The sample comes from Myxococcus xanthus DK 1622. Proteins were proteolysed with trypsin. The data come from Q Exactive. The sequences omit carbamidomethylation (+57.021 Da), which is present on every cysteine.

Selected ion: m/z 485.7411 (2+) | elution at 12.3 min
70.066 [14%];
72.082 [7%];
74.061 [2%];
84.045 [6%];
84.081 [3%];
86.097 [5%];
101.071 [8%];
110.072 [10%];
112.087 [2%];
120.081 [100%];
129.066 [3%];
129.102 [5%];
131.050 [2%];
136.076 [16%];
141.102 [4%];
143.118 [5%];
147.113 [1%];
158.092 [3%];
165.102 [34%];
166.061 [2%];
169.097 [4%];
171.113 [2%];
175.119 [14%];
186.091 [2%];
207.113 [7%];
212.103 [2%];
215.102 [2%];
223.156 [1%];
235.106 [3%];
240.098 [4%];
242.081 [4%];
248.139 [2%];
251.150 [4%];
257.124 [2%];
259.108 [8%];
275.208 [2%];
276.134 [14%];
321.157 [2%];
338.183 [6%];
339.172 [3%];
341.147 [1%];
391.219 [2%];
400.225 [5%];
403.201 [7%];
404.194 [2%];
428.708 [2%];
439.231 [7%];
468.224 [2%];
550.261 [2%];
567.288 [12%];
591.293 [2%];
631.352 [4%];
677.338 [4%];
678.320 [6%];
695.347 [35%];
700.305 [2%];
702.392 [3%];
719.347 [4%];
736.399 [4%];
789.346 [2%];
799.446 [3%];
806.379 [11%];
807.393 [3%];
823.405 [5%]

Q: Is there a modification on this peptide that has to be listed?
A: No.

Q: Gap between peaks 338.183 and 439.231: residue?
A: With a residue mass of 101.048, threonine (T) matches the gap of 101.048.

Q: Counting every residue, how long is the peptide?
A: The peptide is 7 residues long.

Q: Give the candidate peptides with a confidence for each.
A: FQQQTYR (99%)

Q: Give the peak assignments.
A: imm(T) = 74.061, imm(Q-NH3) = 84.045, imm(Q) = 101.071, imm(R-NH3) = 112.087, imm(F) = 120.081, imm(Y) = 136.076, y1-NH3 = 158.092, y1 = 175.119, a2 = 248.139, int(QQ) = 257.124, b2-NH3 = 259.108, b2 = 276.134, y2-NH3 = 321.157, y2 = 338.183, y5-H2O++ = 339.172, y6-H2O++ = 403.201, b3 = 404.194, y3 = 439.231, y4-NH3 = 550.261, y4 = 567.288, y5-H2O = 677.338, y5-NH3 = 678.320, y5 = 695.347, y6-NH3 = 806.379, y6 = 823.405

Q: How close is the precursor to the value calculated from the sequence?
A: Computed m/z 485.7407, giving +0.8 ppm error.